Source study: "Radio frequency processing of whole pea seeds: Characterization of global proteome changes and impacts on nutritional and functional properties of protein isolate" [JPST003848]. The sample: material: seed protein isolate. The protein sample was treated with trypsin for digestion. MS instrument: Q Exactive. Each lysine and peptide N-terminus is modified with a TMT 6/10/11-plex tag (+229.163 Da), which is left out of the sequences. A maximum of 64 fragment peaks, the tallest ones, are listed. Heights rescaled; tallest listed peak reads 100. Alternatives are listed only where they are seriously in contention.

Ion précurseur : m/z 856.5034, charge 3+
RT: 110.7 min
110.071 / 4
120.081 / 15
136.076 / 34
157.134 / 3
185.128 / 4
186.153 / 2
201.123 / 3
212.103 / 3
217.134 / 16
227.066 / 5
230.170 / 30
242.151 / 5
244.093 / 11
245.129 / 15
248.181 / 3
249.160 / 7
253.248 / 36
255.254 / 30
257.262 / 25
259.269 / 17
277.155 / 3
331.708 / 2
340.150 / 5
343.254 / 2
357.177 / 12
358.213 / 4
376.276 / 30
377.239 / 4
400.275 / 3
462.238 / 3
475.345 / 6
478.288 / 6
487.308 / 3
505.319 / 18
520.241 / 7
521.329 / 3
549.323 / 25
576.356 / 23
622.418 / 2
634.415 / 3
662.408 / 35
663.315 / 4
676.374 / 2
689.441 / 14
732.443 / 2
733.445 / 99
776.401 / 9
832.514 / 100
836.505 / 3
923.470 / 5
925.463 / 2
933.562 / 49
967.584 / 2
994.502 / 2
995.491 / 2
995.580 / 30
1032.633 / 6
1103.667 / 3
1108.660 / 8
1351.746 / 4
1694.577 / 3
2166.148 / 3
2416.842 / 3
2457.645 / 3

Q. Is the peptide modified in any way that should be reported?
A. Negative.

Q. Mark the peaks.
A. [(376.276, "y1"), (505.319, "y2"), (576.356, "y3"), (689.441, "y4"), (836.505, "y5"), (933.562, "y6"), (1032.633, "y7"), (1103.667, "y8"), (377.239, "b1"), (478.288, "b2"), (549.323, "b3"), (662.408, "b4"), (733.445, "b5"), (832.514, "b6"), (995.580, "b7"), (1108.660, "b8"), (1351.746, "b10"), (487.308, "y2-18"), (521.329, "a3"), (634.415, "a4"), (967.584, "a7"), (157.134, "int AI-28"), (185.128, "int AI"), (217.134, "int PF-28"), (242.151, "int LQ"), (244.093, "int QD"), (245.129, "int PF"), (249.160, "int YL-28"), (277.155, "int YL"), (357.177, "int LQD"), (358.213, "int PFL"), (520.241, "int YLQD"), (120.081, "imm(F)"), (136.076, "imm(Y)"), (230.170, "cleaved tag")]

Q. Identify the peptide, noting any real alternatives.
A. FTAIAVYLQDIAVPFLAEK
P(correct): 99%

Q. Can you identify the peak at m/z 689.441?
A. Ion y4 is the peak at m/z 689.441: the last 4 residues (LAEK), charge 1+.

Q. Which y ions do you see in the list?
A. y1, y2, y3, y4, y5, y6, y7 and y8.